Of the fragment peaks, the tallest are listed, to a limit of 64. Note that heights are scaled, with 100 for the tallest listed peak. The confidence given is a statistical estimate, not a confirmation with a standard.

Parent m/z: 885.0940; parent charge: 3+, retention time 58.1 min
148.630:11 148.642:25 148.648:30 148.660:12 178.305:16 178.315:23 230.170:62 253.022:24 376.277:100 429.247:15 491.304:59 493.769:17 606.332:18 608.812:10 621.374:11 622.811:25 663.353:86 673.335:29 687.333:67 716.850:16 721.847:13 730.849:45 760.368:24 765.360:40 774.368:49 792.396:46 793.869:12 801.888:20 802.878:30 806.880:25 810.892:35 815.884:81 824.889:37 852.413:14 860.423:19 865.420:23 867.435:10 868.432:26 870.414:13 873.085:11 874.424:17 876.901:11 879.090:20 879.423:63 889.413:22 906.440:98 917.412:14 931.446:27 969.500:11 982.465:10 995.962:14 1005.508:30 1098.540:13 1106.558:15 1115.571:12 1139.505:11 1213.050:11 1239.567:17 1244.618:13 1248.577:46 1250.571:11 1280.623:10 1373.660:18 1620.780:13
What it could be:
1. (tmt)-WGRVEEEEESSTVNEGDDK(tmt) [99%]
Mods: a TMT 6/10/11-plex tag on the N-terminus and a TMT 6/10/11-plex tag on K19
Theoretical neutral mass: 2652.2557 Da
Explained intensity: 67%
Bond coverage: 14 of 18
Observed mass: 2652.260 Da
What each peak is: {"y1": 376.277, "y6": 906.440, "y4": 663.353, "b12-H2O++": 815.884, "b9++": 687.333, "parent-NH3+++": 879.423, "tag ion": 230.170, "y2": 491.304, "b11++": 774.368, "y5": 792.396, "b10++": 730.849, "b11-H2O++": 765.360, "b12++": 824.889, "y7": 1005.508, "b14++": 931.446, "b8++": 622.811, "b13-H2O++": 865.420, "y6-NH3": 889.413, "parent-H2O+++": 879.090, "y3": 606.332, "b9": 1373.660, "b13++": 874.424, "b6++": 493.769, "b5++": 429.247, "y8": 1106.558, "b15++": 995.962, "b8": 1244.618, "b10-H2O++": 721.847, "b7-NH3": 1098.540, "b7": 1115.571, "b18++": 1139.505, "b6-NH3": 969.500, "y10": 1280.623}

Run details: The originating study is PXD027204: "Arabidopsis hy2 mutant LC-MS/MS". Origin (species): Arabidopsis thaliana. Conditions of this sample: strain: Col-4; material: seedlings; genotype: wild type; medium: half-strength Murashige and Skoog, 1% sucrose, agar; fraction: 5. The digest was prepared with trypsin. Spectra were recorded on Orbitrap Fusion Lumos using HCD fragmentation.